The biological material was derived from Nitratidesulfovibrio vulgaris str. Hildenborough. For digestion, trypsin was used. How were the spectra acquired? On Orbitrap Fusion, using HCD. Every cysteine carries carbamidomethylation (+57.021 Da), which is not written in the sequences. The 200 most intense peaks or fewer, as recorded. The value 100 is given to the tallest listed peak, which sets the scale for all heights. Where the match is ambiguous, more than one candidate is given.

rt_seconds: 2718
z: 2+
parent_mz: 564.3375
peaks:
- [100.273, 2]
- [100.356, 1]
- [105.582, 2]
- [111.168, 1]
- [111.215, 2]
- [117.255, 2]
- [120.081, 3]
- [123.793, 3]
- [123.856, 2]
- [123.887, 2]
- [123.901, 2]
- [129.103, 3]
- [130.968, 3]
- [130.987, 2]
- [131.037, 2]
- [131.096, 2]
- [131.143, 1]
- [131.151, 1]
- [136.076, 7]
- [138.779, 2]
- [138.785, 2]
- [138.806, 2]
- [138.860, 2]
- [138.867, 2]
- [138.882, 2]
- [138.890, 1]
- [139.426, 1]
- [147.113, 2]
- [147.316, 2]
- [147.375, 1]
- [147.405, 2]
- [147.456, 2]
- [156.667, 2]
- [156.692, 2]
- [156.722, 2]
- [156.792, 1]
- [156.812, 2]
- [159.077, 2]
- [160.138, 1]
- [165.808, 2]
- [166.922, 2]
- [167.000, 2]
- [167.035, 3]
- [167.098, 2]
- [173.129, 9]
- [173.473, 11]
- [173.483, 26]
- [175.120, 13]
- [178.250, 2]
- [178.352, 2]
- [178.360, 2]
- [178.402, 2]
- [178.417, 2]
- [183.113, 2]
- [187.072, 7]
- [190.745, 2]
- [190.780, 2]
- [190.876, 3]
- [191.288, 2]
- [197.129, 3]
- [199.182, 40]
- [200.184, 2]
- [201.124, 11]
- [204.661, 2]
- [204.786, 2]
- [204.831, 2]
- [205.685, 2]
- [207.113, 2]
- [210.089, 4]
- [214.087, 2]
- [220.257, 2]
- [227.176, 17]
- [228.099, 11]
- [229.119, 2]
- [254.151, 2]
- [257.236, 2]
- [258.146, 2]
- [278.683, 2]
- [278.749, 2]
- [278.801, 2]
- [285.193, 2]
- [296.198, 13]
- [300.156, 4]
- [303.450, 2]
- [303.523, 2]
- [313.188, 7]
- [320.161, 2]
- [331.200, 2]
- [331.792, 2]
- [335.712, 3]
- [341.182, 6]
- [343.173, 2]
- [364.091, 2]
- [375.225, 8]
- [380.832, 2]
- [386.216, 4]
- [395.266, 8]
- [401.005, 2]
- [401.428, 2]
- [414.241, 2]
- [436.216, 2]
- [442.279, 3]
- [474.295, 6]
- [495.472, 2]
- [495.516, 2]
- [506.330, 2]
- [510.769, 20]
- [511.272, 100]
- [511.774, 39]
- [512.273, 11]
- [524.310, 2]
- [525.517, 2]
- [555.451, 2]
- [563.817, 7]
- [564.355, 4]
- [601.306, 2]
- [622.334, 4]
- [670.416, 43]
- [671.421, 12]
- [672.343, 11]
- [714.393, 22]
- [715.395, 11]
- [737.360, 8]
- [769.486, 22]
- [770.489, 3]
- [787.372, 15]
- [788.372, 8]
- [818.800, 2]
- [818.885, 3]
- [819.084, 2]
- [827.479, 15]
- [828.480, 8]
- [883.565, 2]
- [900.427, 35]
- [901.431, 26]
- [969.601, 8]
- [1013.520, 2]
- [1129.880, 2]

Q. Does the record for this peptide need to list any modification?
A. None.

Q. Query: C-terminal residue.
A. Residue: lysine (K).

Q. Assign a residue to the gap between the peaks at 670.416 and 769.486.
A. A gap of 99.070 fits valine (V), residue mass 99.068.

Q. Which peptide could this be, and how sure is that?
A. GTSIVPVVVEK 0.99

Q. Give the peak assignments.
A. 670.416 y6, 769.486 y7, 671.421 y6 iso1, 228.099 b3-H2O, 375.225 y3, 969.601 y9, 474.295 y4, 341.182 b4-H2O, 129.103 y1-H2O, 335.712 y6++, 770.489 y7 iso1, 159.077 b2, 147.113 y1, 258.146 y2-H2O
Probably co-isolated: LLLDANTPNR, 2+, precursor 563.81. Ions: 175.120 y1, 227.176 b2, 386.216 y3, 601.306 y5, 672.343 y6, 787.372 y7